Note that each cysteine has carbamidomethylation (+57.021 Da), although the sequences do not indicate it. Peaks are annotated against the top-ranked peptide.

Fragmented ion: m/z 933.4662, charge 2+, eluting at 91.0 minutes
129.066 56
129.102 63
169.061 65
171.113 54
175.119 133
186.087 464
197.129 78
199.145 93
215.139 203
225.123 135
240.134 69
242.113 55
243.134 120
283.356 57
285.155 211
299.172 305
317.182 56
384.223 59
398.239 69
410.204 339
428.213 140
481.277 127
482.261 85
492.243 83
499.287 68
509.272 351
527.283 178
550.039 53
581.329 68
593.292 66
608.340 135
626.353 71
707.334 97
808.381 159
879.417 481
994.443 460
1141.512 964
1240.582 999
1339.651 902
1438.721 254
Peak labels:
175.12 y1 +R
492.24 y4 +TSE
593.29 y5 +T
707.33 y6 +N
808.38 y7 +T
879.42 y8 +A
994.44 y9 +D
1141.51 y10 +F
1240.58 y11 +V
1339.65 y12 +V
1438.72 y13 +V
243.13 b2 +EL
428.21 b4 +GQ
527.28 b5 +V
626.35 b6 +V
225.12 b2-H2O
410.20 b4-H2O
509.27 b5-H2O
608.34 b6-H2O
215.14 a2
499.29 a5
171.11 internal LG
186.09 internal GQ
199.15 internal VV
285.16 internal GQV
299.17 internal LGQ
384.22 internal GQVV
398.24 internal LGQV
Matches: {"ELGQVVVFDATNTTSER": "confident"}
Modified residues: none
Monoisotopic mass: 1864.9167 Da
Error: +0.6 ppm
Explained intensity: 90%
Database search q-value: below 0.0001
Protein: 6-phosphofructo-2-kinase domain-containing protein (LOC127377953, A0A8C4HCW4)
Location: 126-142
Taxon: Dicentrarchus labrax

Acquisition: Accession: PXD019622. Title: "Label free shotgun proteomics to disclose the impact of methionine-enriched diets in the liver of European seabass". The specimen is from Dicentrarchus labrax. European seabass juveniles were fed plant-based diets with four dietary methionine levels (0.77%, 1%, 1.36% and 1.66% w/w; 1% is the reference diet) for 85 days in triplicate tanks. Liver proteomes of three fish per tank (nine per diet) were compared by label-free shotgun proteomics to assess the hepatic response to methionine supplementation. Experimental condition: material: liver; time: 85 days of feeding. Digestion was done with trypsin. Spectra were acquired on Q Exactive.